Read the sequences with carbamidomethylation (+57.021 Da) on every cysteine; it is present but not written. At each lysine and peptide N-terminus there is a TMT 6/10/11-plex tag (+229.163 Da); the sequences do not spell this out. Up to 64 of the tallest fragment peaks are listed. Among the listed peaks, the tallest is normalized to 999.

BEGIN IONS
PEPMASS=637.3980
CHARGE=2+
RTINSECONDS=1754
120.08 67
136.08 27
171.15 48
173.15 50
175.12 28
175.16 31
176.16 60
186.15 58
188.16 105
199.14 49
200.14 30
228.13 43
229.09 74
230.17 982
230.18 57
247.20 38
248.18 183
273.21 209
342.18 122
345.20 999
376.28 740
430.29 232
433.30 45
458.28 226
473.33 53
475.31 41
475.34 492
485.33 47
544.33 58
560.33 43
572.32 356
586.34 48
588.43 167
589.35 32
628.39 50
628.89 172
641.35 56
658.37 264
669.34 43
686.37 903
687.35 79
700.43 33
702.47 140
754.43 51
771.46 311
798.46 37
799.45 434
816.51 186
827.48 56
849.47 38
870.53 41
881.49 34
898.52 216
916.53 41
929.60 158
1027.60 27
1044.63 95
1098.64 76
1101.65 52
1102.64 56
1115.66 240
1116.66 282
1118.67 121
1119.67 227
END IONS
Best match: DLNNIVK (leaning, 80%); DINNIVK (doubtful, 20%)
The sequence fits with Ile and with Leu.
Neutral mass: 1272.781 Da
Ion assignments, assuming the first: b1 (345.20) | intact tag (230.17) | b4 (686.37) | y1 (376.28) | y2 (475.34) | b5 (799.45) | b3 (572.32) | a5 (771.46) | a4 (658.37) | a2 (430.29) | b2 (458.28) | b6 (898.52) | y5 (816.51) | precursor-NH3^2 (628.89) | y3 (588.43) | y6 (929.60) | y4 (702.47) | int. LNN (342.18) | int. NN (229.09) | a3 (544.33) | precursor-H2O^2 (628.39) | b4-NH3 (669.34) | int. LN (228.13) | a6 (870.53) | b6-NH3 (881.49) | int. LN-CO (200.14)

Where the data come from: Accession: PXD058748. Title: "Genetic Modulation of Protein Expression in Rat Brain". The analysed material came from Rattus norvegicus. Sample details: material: whole brain. The protein sample was treated with trypsin for digestion. The measurements used Orbitrap Fusion as the mass spectrometer and HCD for fragmentation.